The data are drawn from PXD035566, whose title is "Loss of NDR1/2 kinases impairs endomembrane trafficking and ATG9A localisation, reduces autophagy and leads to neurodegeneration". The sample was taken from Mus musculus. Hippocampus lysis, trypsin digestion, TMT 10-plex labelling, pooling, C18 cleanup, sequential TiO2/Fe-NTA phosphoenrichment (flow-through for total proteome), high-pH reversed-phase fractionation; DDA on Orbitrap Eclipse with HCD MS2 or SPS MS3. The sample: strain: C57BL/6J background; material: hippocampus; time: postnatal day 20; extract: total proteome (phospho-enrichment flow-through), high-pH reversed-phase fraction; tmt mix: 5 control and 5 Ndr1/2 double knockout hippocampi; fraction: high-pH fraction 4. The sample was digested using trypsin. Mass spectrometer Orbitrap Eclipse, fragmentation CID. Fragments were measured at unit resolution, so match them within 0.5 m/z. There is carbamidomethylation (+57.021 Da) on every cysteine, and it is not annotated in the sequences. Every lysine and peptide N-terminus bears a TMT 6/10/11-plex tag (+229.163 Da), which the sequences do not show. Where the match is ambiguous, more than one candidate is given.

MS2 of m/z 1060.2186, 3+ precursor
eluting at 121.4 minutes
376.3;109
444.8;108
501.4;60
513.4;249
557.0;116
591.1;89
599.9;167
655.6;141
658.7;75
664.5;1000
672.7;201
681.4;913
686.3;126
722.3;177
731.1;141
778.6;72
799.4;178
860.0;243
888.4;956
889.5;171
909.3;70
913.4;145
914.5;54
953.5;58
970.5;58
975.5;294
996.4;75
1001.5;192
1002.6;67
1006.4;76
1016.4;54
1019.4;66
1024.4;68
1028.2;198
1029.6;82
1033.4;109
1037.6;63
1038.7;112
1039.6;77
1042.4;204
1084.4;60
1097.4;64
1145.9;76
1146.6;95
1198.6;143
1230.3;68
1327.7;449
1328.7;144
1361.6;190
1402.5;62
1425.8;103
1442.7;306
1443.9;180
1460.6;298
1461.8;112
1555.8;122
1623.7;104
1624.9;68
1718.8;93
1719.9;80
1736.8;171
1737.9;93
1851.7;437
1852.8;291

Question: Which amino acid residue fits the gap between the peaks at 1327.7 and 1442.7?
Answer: The spacing of 115.0 matches aspartate (D), whose residue mass is 115.0.

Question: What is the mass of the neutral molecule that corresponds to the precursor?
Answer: 3177.634 Da, calculated as (m/z − 1.00728) × 3.

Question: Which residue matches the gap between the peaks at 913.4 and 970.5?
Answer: Subtraction gives 57.1, which matches the residue mass of glycine (G) (57.0).

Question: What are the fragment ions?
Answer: 376.3 is y1 +K; 513.4 is y2 +H; 888.4 is y5 +PYD; 444.8 is y5^2; 1001.5 is y6 +L; 501.4 is y6^2; 1327.7 is y9 +PTQ; 664.5 is y9^2; 1442.7 is y10 +D; 1555.8 is y11 +I; 778.6 is y11^2; 1718.8 is y12 +Y; 909.3 is y13^2 +V; 1425.8 is y22^2; 686.3 is b4; 799.4 is b5 +I; 913.4 is b6 +N; 970.5 is b7 +G; 1084.4 is b8 +N; 1198.6 is b9 +N; 599.9 is b9^2; 1361.6 is b10 +Y; 681.4 is b10^2; 1460.6 is b11 +V; 731.1 is b11^2; 1623.7 is b12 +Y; 1736.8 is b13 +I; 1851.7 is b14 +D; 975.5 is b15^2 +P; 1145.9 is b18^2 +TQL; 1402.5 is b22^2; 953.5 is b7-NH3; 1016.4 is b16-H2O^2; 860.0 is y12^2 or b13-H2O^2; 889.5 is y5 13C; 914.5 is b6 13C; 1002.6 is y6 13C; 1328.7 is y9 13C; 1461.8 is b11 13C; 1624.9 is b12 13C; 1719.9 is y12 13C; 1737.9 is b13 13C; 1852.8 is b14 13C

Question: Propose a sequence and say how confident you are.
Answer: VVEEINGNNYVYIDPTQLPYDHK
Reliability: near certain, 99%

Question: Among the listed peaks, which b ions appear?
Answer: b4, b5, b6, b7, b8, b9, b10, b11, b12, b13, b14, b15, b18 and b22.

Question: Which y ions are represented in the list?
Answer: y1, y2, y5, y6, y9, y10, y11, y12, y13 and y22.

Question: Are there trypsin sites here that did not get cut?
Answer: Zero missed sites.